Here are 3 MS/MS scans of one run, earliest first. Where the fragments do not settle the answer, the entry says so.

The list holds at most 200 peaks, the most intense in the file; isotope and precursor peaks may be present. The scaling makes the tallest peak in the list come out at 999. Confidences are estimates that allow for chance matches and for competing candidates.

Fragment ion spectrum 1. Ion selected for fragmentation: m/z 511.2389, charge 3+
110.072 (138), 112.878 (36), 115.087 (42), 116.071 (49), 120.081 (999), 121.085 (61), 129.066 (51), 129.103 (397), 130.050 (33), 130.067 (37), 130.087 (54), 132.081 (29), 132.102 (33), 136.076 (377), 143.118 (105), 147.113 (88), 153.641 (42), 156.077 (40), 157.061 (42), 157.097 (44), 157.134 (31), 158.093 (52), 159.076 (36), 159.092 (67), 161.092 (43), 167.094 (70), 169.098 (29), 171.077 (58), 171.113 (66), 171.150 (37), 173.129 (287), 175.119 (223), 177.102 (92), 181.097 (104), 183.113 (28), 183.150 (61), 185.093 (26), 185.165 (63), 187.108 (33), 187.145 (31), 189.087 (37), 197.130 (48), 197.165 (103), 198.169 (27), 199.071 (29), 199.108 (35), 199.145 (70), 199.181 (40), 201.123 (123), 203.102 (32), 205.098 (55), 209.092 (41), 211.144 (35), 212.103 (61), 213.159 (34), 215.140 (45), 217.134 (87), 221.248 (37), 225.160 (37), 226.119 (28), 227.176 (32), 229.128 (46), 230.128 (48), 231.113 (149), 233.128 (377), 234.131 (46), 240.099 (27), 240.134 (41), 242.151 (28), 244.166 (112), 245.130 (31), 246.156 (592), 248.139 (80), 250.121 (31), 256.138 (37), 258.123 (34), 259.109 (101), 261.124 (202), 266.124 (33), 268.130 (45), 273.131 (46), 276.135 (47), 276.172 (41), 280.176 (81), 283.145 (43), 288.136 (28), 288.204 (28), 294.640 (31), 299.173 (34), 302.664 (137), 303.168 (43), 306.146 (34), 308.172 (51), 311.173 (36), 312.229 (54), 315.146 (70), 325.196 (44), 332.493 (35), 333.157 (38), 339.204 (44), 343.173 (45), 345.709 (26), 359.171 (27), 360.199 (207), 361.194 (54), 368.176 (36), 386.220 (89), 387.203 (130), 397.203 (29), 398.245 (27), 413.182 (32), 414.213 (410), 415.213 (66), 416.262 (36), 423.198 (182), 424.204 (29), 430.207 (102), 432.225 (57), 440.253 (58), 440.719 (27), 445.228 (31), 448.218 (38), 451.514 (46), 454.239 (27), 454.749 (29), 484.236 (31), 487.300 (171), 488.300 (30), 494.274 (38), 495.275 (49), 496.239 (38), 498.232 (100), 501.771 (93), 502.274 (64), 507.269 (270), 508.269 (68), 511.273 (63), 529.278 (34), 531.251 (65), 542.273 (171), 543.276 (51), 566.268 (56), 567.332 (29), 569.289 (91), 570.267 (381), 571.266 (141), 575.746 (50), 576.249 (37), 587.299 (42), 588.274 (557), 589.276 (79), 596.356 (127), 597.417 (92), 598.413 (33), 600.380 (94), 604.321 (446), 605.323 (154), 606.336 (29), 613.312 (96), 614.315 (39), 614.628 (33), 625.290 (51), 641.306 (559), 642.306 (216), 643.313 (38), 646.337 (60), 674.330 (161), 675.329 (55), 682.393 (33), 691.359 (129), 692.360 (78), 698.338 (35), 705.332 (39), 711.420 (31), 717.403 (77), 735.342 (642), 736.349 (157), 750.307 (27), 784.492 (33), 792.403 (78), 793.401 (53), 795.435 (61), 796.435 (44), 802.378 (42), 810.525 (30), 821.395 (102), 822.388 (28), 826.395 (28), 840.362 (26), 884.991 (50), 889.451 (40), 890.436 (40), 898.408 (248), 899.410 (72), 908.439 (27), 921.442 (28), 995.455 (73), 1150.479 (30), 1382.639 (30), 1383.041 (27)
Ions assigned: none made
Sequences that fit: unidentified
Precursor neutral mass: 1530.695 Da

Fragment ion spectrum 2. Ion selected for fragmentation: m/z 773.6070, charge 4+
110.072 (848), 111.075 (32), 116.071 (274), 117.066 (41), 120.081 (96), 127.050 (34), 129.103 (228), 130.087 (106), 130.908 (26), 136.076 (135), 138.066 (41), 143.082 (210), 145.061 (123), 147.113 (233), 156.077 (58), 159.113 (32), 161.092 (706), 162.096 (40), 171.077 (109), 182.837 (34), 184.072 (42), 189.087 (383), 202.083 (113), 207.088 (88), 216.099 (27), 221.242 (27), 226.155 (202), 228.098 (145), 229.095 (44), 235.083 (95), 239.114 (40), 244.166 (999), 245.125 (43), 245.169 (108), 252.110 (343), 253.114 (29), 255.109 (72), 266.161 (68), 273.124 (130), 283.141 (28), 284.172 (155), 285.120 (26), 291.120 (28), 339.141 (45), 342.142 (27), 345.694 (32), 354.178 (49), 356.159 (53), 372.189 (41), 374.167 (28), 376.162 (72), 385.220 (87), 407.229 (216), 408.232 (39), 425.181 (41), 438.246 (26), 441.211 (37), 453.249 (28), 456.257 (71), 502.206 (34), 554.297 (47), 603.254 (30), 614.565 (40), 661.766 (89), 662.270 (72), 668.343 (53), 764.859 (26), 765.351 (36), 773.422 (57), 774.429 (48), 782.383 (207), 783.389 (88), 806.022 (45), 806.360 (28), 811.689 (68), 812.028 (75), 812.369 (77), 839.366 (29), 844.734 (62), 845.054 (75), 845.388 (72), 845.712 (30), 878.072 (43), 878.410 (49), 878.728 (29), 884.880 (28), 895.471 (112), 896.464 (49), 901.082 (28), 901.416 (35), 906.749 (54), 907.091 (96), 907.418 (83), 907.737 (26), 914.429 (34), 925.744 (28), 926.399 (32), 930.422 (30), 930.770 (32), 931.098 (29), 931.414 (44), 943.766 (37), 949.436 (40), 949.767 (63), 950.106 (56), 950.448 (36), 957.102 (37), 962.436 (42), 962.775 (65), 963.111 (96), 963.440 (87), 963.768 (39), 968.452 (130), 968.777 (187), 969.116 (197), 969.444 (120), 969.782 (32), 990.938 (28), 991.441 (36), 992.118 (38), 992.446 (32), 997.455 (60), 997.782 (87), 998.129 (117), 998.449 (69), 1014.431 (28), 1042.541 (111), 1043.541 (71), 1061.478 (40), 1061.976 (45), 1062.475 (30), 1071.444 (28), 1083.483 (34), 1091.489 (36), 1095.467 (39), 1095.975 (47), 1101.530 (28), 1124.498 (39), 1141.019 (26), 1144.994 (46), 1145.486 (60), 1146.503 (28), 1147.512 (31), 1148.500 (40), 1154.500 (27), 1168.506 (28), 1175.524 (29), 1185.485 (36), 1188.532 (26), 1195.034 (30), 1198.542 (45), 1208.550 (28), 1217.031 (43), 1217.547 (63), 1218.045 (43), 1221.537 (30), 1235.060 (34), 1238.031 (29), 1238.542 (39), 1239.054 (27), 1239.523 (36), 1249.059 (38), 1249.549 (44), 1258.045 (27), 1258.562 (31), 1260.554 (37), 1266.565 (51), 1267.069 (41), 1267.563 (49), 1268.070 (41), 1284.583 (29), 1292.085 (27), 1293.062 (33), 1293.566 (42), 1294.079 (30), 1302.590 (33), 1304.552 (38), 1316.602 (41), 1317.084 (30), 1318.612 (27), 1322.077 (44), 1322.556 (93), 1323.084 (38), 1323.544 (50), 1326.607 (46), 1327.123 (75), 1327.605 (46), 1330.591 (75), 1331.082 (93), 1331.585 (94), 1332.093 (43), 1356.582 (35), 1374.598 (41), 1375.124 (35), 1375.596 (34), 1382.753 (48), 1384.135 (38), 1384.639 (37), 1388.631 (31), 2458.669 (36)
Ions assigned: none made
Sequences that fit: not identified
Precursor neutral mass: 3090.399 Da

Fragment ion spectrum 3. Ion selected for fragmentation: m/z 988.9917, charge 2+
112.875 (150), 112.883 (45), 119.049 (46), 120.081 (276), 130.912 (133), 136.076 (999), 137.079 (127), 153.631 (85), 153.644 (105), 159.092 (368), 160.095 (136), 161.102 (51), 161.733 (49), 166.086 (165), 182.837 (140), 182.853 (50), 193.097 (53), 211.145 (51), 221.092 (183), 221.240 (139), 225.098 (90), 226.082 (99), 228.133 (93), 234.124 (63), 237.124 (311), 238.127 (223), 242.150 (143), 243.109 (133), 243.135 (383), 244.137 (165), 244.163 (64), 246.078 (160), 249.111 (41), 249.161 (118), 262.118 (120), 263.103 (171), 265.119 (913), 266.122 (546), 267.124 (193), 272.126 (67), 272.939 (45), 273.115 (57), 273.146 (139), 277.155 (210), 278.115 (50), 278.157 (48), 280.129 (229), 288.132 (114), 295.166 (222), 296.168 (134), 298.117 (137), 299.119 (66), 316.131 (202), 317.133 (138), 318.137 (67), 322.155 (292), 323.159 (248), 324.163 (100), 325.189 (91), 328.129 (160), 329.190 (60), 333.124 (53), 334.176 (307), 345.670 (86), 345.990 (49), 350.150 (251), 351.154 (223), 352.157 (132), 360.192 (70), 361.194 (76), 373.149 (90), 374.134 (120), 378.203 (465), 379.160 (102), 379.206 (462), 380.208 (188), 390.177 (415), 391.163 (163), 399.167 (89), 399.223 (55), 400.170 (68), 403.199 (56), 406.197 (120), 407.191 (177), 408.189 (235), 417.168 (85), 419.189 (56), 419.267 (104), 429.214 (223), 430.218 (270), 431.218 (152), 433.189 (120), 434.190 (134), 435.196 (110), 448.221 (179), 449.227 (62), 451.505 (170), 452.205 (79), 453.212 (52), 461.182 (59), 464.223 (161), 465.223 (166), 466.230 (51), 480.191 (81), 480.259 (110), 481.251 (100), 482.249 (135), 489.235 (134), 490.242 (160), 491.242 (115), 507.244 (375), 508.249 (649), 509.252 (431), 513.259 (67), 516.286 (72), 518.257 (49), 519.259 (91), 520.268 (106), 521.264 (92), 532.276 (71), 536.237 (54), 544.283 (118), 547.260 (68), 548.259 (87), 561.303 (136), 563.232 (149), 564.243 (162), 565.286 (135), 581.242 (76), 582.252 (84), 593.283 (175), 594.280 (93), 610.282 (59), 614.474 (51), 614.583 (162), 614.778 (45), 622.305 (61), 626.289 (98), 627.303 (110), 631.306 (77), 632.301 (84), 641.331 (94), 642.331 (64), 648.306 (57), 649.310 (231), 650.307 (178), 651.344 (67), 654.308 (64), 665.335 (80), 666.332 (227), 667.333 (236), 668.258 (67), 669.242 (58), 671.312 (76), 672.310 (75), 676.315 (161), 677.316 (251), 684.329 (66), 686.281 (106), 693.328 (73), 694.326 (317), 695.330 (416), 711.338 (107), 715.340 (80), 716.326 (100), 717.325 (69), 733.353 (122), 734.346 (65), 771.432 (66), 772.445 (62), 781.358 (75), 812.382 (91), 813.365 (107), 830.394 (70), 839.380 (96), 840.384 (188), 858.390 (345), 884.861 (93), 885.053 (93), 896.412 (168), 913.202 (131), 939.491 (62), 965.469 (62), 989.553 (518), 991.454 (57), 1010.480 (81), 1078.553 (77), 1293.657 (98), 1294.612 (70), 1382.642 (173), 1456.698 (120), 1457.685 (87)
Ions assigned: none made
Sequences that fit: not identified
Precursor neutral mass: 1975.969 Da

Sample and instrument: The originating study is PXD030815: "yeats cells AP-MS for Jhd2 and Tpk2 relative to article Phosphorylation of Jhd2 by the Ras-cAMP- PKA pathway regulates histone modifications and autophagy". In terms of species, the sample is from Saccharomyces cerevisiae. Yeast grown in YPD to OD600 1.0; bead-beater lysis; anti-FLAG or IgG bead pull-down of tagged bait; on-bead reduction, alkylation, trypsin digestion; C18 desalting; nanoLC (PepMap C18, 70 min gradient) on Q Exactive HF, DDA; Proteome Discoverer search with phosphosites. Recorded for this sample: material: affinity-purified protein complexes from cell lysate; medium: YPD rich medium; time: grown to OD600 1.0; extract: anti-FLAG or IgG bead affinity purification, on-bead trypsin digest. Enzyme used for proteolysis: trypsin. The peptide ions were fragmented by HCD; the mass spectrometer was Q Exactive HF.